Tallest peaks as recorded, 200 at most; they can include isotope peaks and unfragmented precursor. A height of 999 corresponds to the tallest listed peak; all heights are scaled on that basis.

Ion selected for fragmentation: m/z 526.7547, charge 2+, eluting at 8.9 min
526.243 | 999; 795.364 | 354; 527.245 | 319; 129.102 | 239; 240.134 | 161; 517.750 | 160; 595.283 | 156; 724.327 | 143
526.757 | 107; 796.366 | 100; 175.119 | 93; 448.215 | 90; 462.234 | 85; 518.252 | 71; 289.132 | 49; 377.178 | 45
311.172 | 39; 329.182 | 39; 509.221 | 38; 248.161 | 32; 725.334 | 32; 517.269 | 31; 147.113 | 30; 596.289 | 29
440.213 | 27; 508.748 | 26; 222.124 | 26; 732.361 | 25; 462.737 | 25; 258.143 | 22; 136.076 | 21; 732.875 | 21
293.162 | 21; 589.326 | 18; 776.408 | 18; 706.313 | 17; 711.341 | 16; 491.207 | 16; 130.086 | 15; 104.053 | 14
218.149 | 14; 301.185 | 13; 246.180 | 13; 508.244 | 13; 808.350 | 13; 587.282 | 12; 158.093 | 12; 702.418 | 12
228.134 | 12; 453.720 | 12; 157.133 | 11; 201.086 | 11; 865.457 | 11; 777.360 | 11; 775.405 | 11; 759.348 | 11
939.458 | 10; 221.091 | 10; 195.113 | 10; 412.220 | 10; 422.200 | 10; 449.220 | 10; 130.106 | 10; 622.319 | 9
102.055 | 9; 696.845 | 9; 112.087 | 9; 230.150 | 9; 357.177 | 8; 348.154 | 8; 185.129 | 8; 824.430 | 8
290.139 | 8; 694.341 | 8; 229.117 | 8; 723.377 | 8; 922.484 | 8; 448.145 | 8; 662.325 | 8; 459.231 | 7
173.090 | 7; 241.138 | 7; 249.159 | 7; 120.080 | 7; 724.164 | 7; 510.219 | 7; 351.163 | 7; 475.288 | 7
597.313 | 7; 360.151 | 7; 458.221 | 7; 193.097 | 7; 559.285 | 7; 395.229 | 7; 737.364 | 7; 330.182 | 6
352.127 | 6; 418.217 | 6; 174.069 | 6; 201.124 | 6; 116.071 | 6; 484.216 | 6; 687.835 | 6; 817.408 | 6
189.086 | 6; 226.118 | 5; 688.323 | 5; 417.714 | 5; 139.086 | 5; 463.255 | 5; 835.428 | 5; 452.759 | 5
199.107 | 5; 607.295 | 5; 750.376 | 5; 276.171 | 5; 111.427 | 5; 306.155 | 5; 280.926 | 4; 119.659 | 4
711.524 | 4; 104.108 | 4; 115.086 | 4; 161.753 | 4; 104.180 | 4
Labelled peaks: 102.055 = a1; 112.087 = Imm-R-NH3; 120.080 = Imm-F; 158.093 = y1-NH3; 173.090 = internal AE-CO; 175.119 = y1; 201.086 = internal AE; 230.150 = a2; 240.134 = b2-H2O; 241.138 = b2-H2O 13C; 258.143 = b2; 301.185 = a3; 311.172 = b3-H2O; 329.182 = b3; 330.182 = b3 13C; 348.154 = internal AEF; 360.151 = y3-NH3; 377.178 = y3; 440.213 = b4-H2O; 448.215 = y4; 449.220 = y4 13C; 453.720 = y8-NH3^2; 458.221 = b4; 462.234 = y8^2; 462.737 = y8^2 13C; 517.750 = p-H2O^2; 518.252 = p-H2O^2 13C; 526.757 = p^2; 587.282 = b5-H2O; 595.283 = y5; 596.289 = y5 13C; 706.313 = y6-H2O; 724.327 = y6; 725.334 = y6 13C; 777.360 = y7-H2O; 795.364 = y7; 796.366 = y7 13C
Candidate: EKAEFASDR (99%)
Mods: none
Mass error: +1.3 ppm
Backbone bonds with an ion: 7 of 8
Protein: Malic protein NAD-binding protein (Celly_1875, F0RCK1)
Location: 236-244
Species: Cellulophaga lytica
Observed mass: 1051.495 Da
Termini: one end was not made by the enzyme

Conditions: The study covers Cellulophaga lytica and Pseudosulfitobacter pseudonitzschiae. Sample details: material: cells from agar colonies; medium: RMAR agar (1.2% agar). The proteins were cleaved with trypsin. For these measurements the instrument was Orbitrap Exploris 480 and fragmentation was done by HCD.